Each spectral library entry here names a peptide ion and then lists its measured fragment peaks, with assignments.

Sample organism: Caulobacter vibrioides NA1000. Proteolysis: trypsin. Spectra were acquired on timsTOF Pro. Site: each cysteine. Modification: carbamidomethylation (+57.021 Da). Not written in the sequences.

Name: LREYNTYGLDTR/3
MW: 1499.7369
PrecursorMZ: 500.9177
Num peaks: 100
216.132 2
234.142 2
259.136 6 y2-NH3
265.118 5 internal TY
270.182 2
270.197 2 b2
273.618 4
276.164 27 y2
301.115 3
301.137 4
316.133 4
330.064 2
330.660 2
337.185 3
362.696 3
366.193 6
366.512 2
366.690 9
366.976 4
370.667 3
371.204 4
373.180 2 y3-H2O
375.174 3
375.696 3
376.209 3
380.685 6 b6-NH3 2+
384.240 2
387.973 4
389.197 6 b6 2+
389.209 3
391.195 21 y3
392.208 2
399.238 7 b3
409.187 2
410.203 3
416.328 3
417.182 4
418.207 3
424.281 3
426.208 7
428.263 3
433.733 3
439.720 5
447.721 2
455.160 2
478.238 3
478.951 6
486.274 2 y4-H2O
490.196 2
494.919 2 prec-H2O 3+
495.589 3
503.736 3
504.274 12 y4
504.294 2
514.232 2
517.278 2
521.023 2
534.800 3
542.765 2 y9-H2O 2+
560.271 2
561.297 100 y5
564.251 2
568.336 2
579.311 5
595.778 2
596.246 2
597.294 2
604.288 3 b10-H2O 2+
605.270 2
608.824 4
615.244 2
618.315 2
628.801 3
633.830 2
648.311 2
648.345 2 a5
659.315 3 b5-NH3
676.305 2
676.340 37 b5
677.321 15
694.349 4
700.354 3
705.358 3
716.376 3
718.370 2
724.346 8
724.363 10 y6
733.360 8
742.363 3
749.393 21 a6
759.379 16 b6-H2O
764.354 3
776.391 2
777.386 29 b6
779.359 3
825.414 8 y7
895.433 16
941.439 2
998.456 2
998.481 2
Estimated confidence: confident

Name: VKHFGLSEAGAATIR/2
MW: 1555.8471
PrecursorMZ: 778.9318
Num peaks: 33
365.228 2 b3
460.289 1 y4
484.306 1 a4
512.301 2 b4
542.270 2
552.711 1
555.283 1
580.736 1
581.446 1
591.713 1
592.803 1
640.291 1
659.382 2 y7
665.350 17 y13 2+
667.356 3
685.755 1
729.894 2
742.408 1
756.174 1
769.926 1 prec-H2O 2+
770.427 1 prec-NH3 2+
781.431 3
788.424 1 y8
825.391 1
875.457 2 y9
1045.548 4
1045.577 4 y11
1046.571 6
1192.626 3 y12
1194.653 1
1273.579 1
1330.695 6
1556.853 100 prec
Estimated confidence: confident